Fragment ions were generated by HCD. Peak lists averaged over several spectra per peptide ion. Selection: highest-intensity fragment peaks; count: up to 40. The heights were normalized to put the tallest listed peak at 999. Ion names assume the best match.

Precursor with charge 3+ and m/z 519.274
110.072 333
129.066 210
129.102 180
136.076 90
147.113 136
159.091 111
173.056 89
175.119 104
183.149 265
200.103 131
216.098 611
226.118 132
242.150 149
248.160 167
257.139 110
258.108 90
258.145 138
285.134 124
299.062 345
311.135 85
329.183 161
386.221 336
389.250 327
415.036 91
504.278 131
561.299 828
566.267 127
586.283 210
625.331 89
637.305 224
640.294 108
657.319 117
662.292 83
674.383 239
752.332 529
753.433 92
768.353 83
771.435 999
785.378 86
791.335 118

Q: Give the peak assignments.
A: 147.113 y1 +K | 504.278 y4 +NGK[Carboxymethyl] | 561.299 y5 +G | 674.383 y6 +L | 771.435 y7 +P | 386.221 y7(2+) | 216.098 b2 +TN | 329.183 b3 +L | 586.283 b5 +QE | 657.319 b6 +A | 785.378 b7 +Q | 129.102 y1-H2O | 640.294 b6-NH3 | 768.353 b7-NH3 | 200.103 int(AQ) | 226.118 int(QP) | 242.150 int(LQ) | 258.108 int(QE) | 625.331 int(PLGNGK[Carboxymethyl])

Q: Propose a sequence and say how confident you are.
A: TNLQEAQPLGNGK[Carboxymethyl]K 0.99

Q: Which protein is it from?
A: Outer membrane porin F (ompF, P02931), residues 219 to 232.

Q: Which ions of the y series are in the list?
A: y1, y4, y5, y6 and y7.